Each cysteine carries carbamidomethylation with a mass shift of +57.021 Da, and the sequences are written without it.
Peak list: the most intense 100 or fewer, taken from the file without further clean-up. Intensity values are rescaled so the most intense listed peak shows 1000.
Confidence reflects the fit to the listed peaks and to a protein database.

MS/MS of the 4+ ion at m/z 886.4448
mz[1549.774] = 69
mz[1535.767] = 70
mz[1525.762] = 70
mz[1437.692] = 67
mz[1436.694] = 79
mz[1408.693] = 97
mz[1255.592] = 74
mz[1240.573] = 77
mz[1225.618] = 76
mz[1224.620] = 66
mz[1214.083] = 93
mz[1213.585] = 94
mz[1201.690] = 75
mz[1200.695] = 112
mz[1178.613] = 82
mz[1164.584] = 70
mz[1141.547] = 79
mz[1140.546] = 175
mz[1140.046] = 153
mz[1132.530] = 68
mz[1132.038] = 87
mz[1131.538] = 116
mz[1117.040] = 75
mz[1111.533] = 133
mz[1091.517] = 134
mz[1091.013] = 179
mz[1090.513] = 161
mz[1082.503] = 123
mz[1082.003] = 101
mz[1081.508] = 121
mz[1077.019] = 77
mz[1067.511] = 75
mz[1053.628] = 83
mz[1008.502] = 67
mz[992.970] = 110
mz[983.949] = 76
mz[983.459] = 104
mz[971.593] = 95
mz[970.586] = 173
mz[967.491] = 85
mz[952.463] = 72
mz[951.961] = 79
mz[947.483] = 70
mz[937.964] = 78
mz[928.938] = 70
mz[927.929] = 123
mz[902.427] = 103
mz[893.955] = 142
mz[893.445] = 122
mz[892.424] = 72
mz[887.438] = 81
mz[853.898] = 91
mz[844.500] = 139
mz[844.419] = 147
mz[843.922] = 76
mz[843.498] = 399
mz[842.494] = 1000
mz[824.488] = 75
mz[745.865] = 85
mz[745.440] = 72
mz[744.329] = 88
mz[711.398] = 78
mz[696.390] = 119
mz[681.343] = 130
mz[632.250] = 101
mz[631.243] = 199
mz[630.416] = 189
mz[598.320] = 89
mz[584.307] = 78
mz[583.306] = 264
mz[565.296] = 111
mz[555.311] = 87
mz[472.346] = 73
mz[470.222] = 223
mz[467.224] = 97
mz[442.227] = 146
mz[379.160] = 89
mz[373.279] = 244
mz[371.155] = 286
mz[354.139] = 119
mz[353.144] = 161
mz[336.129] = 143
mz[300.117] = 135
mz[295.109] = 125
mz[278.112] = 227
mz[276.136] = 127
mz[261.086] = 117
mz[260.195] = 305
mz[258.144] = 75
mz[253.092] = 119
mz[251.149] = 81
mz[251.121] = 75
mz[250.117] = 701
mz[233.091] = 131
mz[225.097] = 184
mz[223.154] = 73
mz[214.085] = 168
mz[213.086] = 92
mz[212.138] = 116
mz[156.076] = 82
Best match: NYTN(deam)HIEELKNERPDEPVVFM(ox)KPDSAVLLK
Match probability: 95%
Next best: none
Mods: deamidation on N4 and oxidation on M21; Backbone bonds with an ion: 15 of 29; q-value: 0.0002; Source protein: Fumarylacetoacetate (FAA) hydrolase (Fjoh_4986, A5F9Y5); Location: 9-38; Observed mass: 3541.750 Da
Fragment annotation: y2 (260.20), y3 (373.28), y4 (472.35), y6 (630.42), y7 (745.44), y8 (842.49), y9 (970.59), b2 (278.11), b3 (379.16), b5 (631.24), b6 (744.33), b15++ (927.93), b18++ (1090.51), b19++ (1140.05), b20++ (1213.59), y8-H2O (824.49), y10-CH4SO (1053.63), y11-CH4SO (1200.70), b2-NH3 (261.09), b18-H2O++ (1081.51), b19-NH3++ (1131.54), a2 (250.12), internal SAV (258.14), internal PDS (300.12), internal TN(deam)H-H2O (336.13), internal TN(deam)H (354.14), internal PDSA (371.16), internal TN(deam)HI (467.22), internal PDSAV (470.22), internal PDSAVL (583.31), a2 isotope (251.12), internal PDSAVL isotope (584.31), b5 isotope (632.25), y8 isotope (843.50), y8 2nd isotope (844.50), y9 isotope (971.59), b18-H2O++ isotope (1082.00), b18-H2O++ 2nd isotope (1082.50), b18++ isotope (1091.01), b18++ 2nd isotope (1091.52), b19-NH3++ isotope (1132.04), b19++ isotope (1140.55), y11-CH4SO isotope (1201.69), b20++ isotope (1214.08)

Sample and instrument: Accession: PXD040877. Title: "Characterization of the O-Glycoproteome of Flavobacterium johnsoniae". The sample was prepared from Flavobacterium johnsoniae UW101. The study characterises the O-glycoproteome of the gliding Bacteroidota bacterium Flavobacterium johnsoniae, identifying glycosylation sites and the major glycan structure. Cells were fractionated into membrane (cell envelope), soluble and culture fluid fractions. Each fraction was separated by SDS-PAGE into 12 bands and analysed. Sample details: strain: UW101; material: soluble fraction; extract: SDS-PAGE gel bands, trypsin digest. The peptides result from digestion with trypsin. Acquisition was done on Orbitrap Fusion Lumos.